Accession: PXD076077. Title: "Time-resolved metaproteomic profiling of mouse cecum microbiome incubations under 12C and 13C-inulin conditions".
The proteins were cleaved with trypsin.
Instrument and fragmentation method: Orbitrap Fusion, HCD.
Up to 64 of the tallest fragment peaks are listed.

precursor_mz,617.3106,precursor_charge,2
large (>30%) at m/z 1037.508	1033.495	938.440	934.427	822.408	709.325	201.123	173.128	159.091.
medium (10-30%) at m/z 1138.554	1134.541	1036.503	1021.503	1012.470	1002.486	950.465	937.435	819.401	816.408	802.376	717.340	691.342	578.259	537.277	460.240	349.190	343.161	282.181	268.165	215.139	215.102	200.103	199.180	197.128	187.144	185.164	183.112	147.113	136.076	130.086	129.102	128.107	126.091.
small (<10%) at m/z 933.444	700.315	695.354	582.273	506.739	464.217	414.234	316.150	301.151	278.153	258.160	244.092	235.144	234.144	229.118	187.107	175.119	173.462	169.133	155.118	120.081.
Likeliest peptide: VTVDQINDAMK (99%)
Modifications: none; Molecular formula: C51H88N14O19S; Calculated monoisotopic mass: 1232.6071 Da; Error: -0.4 ppm; Backbone bonds with an ion: 10 of 10; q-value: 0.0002; Measured neutral mass: 1232.607 Da; Stretches of unproven order: none
Explained peaks:
ion	m/z
y(1)-H2O+	129.102
y(1)-NH3+	130.086
y(1)+	147.113
a(2)+	173.128
b(2)-H2O+	183.112
int. VD-CO	187.107
b(2)+	201.123
int. VD	215.102
int. DQ	244.092
y(2)+	278.153
b(3)-H2O+	282.181
int. TVD	316.150
int. VDQ	343.161
y(3)+	349.190
y(4)+	464.217
y(5)+	578.259
y(6)+	691.342
y(7)-NH3+	802.376
y(7)+	819.401
y(8)+	934.427
y(9)+	1033.495
y(10)+	1134.541